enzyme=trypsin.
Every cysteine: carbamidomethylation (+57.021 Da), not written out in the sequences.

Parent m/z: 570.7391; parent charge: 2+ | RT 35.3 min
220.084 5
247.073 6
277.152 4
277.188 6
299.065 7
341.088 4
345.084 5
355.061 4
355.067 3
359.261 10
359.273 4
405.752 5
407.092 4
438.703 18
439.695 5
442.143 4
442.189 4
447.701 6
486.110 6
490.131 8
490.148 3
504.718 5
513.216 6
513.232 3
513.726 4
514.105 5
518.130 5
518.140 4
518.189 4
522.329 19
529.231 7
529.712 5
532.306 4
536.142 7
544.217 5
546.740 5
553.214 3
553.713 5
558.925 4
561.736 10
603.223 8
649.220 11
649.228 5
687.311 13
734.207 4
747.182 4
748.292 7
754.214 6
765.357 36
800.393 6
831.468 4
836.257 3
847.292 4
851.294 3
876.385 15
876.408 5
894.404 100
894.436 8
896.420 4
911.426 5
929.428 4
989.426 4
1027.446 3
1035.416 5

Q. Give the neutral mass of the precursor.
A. By the relation M = (m/z − 1.00728) × 2, M is 1139.464 Da.

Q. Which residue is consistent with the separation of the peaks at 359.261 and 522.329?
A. The residue matching the gap of 163.068 is tyrosine (Y), residue mass 163.063.

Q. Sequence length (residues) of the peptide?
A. 8 amino acid residues.

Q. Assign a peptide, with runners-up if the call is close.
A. DMEY(+79.97)YLVK
Match probability: 0.98

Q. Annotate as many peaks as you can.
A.
247.073,b2
277.152,int(YL)
359.261,y3
438.703,y6-H2O 2+
447.701,y6 2+
504.718,y7-NH3 2+
513.232,y7 2+
518.130,int(EY(+79.97)Y-H2O)
522.329,y4
536.142,int(EY(+79.97)Y)
561.736,parent-H2O 2+
649.228,int(EY(+79.97)YL)
765.357,y5
876.385,y6-H2O
894.404,y6

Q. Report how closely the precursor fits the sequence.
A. Computed m/z 570.7378, giving +2.3 ppm error.

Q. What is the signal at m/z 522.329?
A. For m/z 522.329, the assignment is y4: the last 4 residues (YLVK), charge 1+.

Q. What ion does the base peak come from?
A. For m/z 894.404, the assignment is y6: the last 6 residues (EYYLVK), charge 1+.